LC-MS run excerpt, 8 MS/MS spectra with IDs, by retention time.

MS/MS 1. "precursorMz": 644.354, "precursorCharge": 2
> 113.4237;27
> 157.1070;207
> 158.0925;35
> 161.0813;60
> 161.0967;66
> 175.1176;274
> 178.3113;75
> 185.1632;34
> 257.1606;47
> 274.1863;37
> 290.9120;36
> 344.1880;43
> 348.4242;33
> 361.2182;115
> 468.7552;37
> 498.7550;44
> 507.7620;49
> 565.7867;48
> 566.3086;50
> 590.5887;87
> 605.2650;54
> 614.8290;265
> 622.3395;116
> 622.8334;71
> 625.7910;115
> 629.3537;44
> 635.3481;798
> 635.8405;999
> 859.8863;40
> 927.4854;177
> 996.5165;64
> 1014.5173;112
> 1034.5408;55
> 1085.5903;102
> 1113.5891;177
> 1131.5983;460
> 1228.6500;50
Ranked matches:
1) RPGVVSTTESVR, 90%
Molecular formula: C53H94N18O19 | Bond coverage: 5 of 11 | Measured neutral mass: 1286.693 Da
Interpreted peaks:
ion	m/z
precursor-NH3++	635.8405
precursor-H2O++	635.3481
y11+	1131.5983
y1+	175.1176
y1-H2O+	157.1070
b11+	1113.5891
b9+	927.4854
y3+	361.2182
b10+	1014.5173
a11+	1085.5903
y10+	1034.5408
b10++	507.7620
y2-NH3+	257.1606
b10-H2O++	498.7550
y3-NH3+	344.1880
y2+	274.1863
y1-NH3+	158.0925

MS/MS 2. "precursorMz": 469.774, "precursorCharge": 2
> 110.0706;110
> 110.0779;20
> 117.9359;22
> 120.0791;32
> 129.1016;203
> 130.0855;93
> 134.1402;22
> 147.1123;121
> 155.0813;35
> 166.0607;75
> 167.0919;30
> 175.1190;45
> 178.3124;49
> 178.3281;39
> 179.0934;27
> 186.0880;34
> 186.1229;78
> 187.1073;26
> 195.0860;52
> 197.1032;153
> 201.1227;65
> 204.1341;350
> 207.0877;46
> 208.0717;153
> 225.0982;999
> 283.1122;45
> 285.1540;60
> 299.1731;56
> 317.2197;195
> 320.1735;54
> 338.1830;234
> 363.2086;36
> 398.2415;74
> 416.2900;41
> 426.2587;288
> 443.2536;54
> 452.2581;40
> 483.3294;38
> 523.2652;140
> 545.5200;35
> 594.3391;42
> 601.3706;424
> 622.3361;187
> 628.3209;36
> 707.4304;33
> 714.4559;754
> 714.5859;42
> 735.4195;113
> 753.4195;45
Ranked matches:
1) SHLGQVLGK, 99%
Molecular formula: C41H71N13O12 | Bond coverage: 7 of 8 | Measured neutral mass: 937.533 Da
Interpreted peaks:
ion	m/z
b2+	225.0982
y7+	714.4559
y6+	601.3706
y2+	204.1341
y8++	426.2587
b3+	338.1830
y1-H2O+	129.1016
y3+	317.2197
b6+	622.3361
a2+	197.1032
b5+	523.2652
y1+	147.1123
b7+	735.4195
Imm-H	110.0706
y1-NH3+	130.0855
y2-H2O+	186.1229
internal-LGQV	398.2415
internal-LGQ	299.1731
b3-H2O+	320.1735
b2-H2O+	207.0877
a6+	594.3391
y4+	416.2900
internal-GQ	186.0880
y2-NH3+	187.1073

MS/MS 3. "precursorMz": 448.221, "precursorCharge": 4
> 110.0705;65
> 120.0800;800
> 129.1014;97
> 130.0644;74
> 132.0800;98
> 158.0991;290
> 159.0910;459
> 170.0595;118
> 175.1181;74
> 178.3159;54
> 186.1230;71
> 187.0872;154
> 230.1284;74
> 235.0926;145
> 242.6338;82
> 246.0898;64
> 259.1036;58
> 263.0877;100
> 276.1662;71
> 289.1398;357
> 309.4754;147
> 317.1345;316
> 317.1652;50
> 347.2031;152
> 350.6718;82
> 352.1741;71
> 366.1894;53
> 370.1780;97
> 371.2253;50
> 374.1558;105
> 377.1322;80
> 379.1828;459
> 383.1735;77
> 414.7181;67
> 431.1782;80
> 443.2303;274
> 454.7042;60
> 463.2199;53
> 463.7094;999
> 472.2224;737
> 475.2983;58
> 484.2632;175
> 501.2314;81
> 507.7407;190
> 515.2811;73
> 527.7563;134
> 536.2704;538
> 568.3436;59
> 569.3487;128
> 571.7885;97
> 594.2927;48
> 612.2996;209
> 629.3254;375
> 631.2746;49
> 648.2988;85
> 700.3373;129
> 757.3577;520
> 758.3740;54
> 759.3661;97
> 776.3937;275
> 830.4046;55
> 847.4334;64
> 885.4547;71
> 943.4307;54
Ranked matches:
1) LESGNFAWGSEHATRK, 90%
Molecular formula: C78H116N24O25 | Bond coverage: 6 of 15 | Measured neutral mass: 1788.855 Da
Interpreted peaks:
ion	m/z
Imm-F	120.0800
y9++	536.2704
Imm-W	159.0910
y8++	443.2303
y9-NH3++	527.7563
y1-H2O+	129.1014
y10++	571.7885
b6+	648.2988
b5+	501.2314
y8+	885.4547
y7++	414.7181
Imm-H	110.0705
y4+	475.2983
internal-SGN	259.1036
b6-NH3+	631.2746

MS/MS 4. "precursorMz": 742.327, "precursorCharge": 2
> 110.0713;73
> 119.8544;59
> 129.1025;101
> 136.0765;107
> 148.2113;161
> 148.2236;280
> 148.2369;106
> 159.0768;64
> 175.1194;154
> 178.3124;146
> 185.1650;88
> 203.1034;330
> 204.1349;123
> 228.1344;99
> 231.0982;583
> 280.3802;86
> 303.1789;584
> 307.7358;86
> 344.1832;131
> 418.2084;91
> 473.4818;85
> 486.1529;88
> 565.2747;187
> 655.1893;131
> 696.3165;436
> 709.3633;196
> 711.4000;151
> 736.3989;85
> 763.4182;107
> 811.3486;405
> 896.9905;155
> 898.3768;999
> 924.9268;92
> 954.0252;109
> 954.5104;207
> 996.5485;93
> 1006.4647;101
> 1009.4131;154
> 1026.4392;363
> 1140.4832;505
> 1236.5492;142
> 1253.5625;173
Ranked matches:
1) TELNQSDMFDQR, 99%
Molecular formula: C60H94N18O24S | Bond coverage: 10 of 11 | Measured neutral mass: 1482.639 Da
Interpreted peaks:
ion	m/z
y7+	898.3768
y2+	303.1789
b2+	231.0982
y9+	1140.4832
y5+	696.3165
y6+	811.3486
y8+	1026.4392
a2+	203.1034
y4+	565.2747
y10+	1253.5625
y1+	175.1194
y8-NH3+	1009.4131
y10-NH3+	1236.5492
b3+	344.1832
internal-LN	228.1344
y3+	418.2084

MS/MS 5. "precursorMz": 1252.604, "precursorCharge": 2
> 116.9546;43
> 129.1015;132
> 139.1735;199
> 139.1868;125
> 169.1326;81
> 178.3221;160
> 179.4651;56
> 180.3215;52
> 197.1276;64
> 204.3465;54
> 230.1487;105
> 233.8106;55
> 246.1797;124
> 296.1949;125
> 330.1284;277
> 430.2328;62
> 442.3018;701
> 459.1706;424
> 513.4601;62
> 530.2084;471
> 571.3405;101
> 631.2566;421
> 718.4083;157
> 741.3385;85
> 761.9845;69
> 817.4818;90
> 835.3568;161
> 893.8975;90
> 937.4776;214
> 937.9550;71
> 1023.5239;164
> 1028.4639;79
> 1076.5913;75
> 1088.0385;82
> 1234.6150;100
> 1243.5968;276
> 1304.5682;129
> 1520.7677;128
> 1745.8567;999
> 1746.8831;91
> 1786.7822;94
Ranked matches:
1) [+42.0106]-SAEEATKPQGEEESTAVFEPVVK, 99%
Molecular formula: C108H170N26O42 | Bond coverage: 12 of 22 | Measured neutral mass: 2503.193 Da
Interpreted peaks:
ion	m/z
y16+	1745.8567
y4+	442.3018
b5+	530.2084
b4+	459.1706
b6+	631.2566
b3+	330.1284
precursor-H2O++	1243.5968
y17++	937.4776
y19++	1023.5239
b16-H2O++	835.3568
y6+	718.4083
y1-H2O+	129.1015
y14+	1520.7677
internal-PVV	296.1949
y2+	246.1797
internal-TK	230.1487
y5+	571.3405
b17+	1786.7822
b17++	893.8975
y7+	817.4818
b7-H2O+	741.3385
y20++	1088.0385
internal-PV-CO	169.1326
y10+	1076.5913
internal-PV	197.1276

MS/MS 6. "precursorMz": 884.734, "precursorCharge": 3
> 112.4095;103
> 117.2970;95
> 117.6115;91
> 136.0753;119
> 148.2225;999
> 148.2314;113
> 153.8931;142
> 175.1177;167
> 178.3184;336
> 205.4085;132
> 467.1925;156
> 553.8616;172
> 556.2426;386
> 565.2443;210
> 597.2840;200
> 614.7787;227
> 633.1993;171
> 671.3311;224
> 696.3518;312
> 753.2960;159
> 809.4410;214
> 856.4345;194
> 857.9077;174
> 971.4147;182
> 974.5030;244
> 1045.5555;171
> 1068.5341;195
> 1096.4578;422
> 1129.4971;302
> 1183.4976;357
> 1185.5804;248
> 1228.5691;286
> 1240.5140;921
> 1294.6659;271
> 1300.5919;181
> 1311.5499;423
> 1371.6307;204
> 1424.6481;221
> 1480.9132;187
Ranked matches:
1) QHFASGEDVTGVLAGSGGYEC[+125.0477]VDTK, 90%
Molecular formula: C113H170N30O42S | Bond coverage: 7 of 24 | Measured neutral mass: 2651.180 Da
Interpreted peaks:
ion	m/z
y11+	1240.5140
y12+	1311.5499
y9+	1096.4578
b11-H2O++	556.2426
y10+	1183.4976
b11+	1129.4971
b12+	1228.5691
b12++	614.7787
b13++	671.3311
y13+	1424.6481
b11++	565.2443
b9+	971.4147
Imm-Y	136.0753

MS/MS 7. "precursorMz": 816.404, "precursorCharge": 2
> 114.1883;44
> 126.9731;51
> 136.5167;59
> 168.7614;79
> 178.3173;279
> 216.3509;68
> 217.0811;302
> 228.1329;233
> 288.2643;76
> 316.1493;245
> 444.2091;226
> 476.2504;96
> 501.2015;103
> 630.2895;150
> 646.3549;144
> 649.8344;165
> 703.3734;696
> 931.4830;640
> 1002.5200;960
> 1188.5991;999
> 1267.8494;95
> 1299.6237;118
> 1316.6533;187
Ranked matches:
1) SEVQWADIGGLTEAR, 99%
Molecular formula: C70H110N20O25 | Bond coverage: 8 of 14 | Measured neutral mass: 1630.793 Da
Interpreted peaks:
ion	m/z
y11+	1188.5991
y10+	1002.5200
y7+	703.3734
y9+	931.4830
b2+	217.0811
b3+	316.1493
internal-VQ	228.1329
b4+	444.2091
y12+	1316.6533
y12-H2O++	649.8344
b5+	630.2895
y6+	646.3549
y12-NH3+	1299.6237
y4+	476.2504

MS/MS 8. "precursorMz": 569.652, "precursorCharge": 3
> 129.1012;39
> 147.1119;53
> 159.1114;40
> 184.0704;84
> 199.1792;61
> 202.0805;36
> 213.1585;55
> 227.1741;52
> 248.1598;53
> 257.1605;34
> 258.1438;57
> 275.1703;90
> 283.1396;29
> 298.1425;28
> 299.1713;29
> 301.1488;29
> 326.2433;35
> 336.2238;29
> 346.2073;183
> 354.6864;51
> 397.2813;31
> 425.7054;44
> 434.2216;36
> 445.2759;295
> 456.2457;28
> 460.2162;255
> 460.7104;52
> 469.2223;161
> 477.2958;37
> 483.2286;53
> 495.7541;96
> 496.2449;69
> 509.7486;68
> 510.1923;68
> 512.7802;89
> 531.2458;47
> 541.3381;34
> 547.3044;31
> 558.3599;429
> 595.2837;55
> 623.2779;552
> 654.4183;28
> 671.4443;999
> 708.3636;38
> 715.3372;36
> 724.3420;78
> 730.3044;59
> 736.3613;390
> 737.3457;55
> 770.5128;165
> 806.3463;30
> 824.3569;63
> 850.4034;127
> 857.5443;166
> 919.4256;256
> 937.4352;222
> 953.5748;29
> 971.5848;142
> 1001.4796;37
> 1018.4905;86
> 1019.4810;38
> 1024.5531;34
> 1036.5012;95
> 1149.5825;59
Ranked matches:
1) AAHDDLINSVLIVAQK, 99%
Molecular formula: C75H127N21O24 | Bond coverage: 11 of 15 | Measured neutral mass: 1705.934 Da
Interpreted peaks:
ion	m/z
y6+	671.4443
b6+	623.2779
y5+	558.3599
b7+	736.3613
y4+	445.2759
b9-H2O+	919.4256
b9-H2O++	460.2162
b9+	937.4352
y3+	346.2073
y8+	857.5443
y7+	770.5128
b9++	469.2223
y9+	971.5848
b8+	850.4034
b10+	1036.5012
y2+	275.1703
b10-H2O+	1018.4905
internal-NS-H2O	184.0704
b10-H2O++	509.7486
b5+	510.1923
internal-LI-CO	199.1792
b11+	1149.5825
y2-NH3+	258.1438
internal-VL	213.1585
a6+	595.2837
y1+	147.1119
internal-LI	227.1741
b9-NH3++	460.7104
b8++	425.7054
y1-H2O+	129.1012
b10-NH3+	1019.4810
a7+	708.3636
y9-H2O++	477.2958
internal-NS	202.0805
internal-VLI	326.2433
y5-NH3+	541.3381
y2-H2O+	257.1605
internal-LIVA	397.2813
internal-NSV-H2O	283.1396
y6++	336.2238
internal-NSV	301.1488
internal-VAQ	299.1713
y9-H2O+	953.5748
y6-NH3+	654.4183
internal-DLIN	456.2457

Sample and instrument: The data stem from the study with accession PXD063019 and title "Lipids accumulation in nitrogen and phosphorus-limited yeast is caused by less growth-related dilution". Species in the dataset: Yarrowia lipolytica and Rhodotorula toruloides. Conditions of this sample: strain: IFO0880; material: cells; method: label-free data-dependent acquisition, Orbitrap Fusion Lumos. The digesting enzyme was trypsin. These are HCD spectra.